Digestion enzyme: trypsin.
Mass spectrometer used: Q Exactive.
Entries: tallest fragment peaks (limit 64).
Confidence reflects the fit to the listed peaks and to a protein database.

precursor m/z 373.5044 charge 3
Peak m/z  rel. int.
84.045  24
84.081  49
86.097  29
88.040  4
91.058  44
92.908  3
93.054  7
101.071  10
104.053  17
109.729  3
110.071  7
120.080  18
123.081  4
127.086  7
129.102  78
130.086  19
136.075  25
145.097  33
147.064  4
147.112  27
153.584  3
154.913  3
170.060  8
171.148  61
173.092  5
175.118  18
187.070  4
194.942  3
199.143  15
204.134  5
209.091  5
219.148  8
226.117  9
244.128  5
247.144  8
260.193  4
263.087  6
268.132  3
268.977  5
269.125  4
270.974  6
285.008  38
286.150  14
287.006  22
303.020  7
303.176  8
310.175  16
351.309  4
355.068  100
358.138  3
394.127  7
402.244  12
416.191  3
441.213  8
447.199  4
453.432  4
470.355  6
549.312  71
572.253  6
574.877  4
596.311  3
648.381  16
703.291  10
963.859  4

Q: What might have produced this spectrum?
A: TADKMMMYK (prob. 99%)

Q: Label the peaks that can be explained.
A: 129.102 = y1-H2O, 84.081 = imm K-NH3, 145.097 = a2, 147.112 = y1, 136.075 = imm Y, 130.086 = y1-NH3, 104.053 = imm M, 310.175 = y2, 703.291 = y5, 441.213 = y3, 572.253 = y4, 173.092 = b2, 88.040 = imm D, 416.191 = y6++